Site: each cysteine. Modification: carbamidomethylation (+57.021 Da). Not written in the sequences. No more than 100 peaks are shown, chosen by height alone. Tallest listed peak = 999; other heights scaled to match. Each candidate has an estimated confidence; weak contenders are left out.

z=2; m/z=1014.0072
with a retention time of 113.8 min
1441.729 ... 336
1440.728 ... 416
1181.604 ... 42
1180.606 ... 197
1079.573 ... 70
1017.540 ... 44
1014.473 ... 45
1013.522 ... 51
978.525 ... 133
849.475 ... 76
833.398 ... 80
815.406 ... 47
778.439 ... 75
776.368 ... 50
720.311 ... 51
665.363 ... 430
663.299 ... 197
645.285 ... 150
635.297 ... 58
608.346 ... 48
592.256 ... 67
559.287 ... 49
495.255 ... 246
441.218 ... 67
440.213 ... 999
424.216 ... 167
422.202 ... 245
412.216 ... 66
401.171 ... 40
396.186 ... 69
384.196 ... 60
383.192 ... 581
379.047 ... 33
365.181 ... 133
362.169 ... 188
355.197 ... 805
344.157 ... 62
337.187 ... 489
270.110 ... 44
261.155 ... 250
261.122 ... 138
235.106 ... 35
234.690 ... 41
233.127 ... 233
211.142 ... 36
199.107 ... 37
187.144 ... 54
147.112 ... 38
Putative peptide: (-17.03)-QGTIGFPYTTEAIGLAYNK
Estimated probability: 0.99
Modified residues: cyclisation to pyroglutamate on the N-terminus
Molecular formula: C94H139N21O29
Monoisotopic mass: 2026.0048 Da
Error: -2.4 ppm
Share of listed intensity explained: 82%
Order taken from the database: Q1-T3, P7-Y8
Fragment assignments:
- 147.112: y1
- 233.127: int(PY-CO)
- 235.106: int(AY)
- 261.122: int(PY)
- 261.155: y2
- 270.110: b3
- 344.157: int(PYT-H2O)
- 355.197: a4
- 362.169: int(PYT)
- 365.181: b4-H2O
- 383.192: b4
- 384.196: b4 iso1
- 412.216: a5
- 422.202: b5-H2O
- 424.216: y3
- 440.213: b5
- 441.218: b5 iso1
- 495.255: y4
- 592.256: int(PYTTE)
- 608.346: y5
- 663.299: int(PYTTEA)
- 665.363: y6
- 778.439: y7
- 849.475: y8
- 978.525: y9
- 1079.573: y10
- 1180.606: y11
- 1181.604: y11 iso1
- 1440.728: y13
- 1441.729: y13 iso1

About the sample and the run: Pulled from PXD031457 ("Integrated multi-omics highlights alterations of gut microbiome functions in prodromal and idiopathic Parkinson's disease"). Recorded for this sample: organism: human gut metagenome; material: feces; clinical group: idiopathic REM sleep behaviour disorder. The digestion used trypsin. Instrument | Q Exactive HF.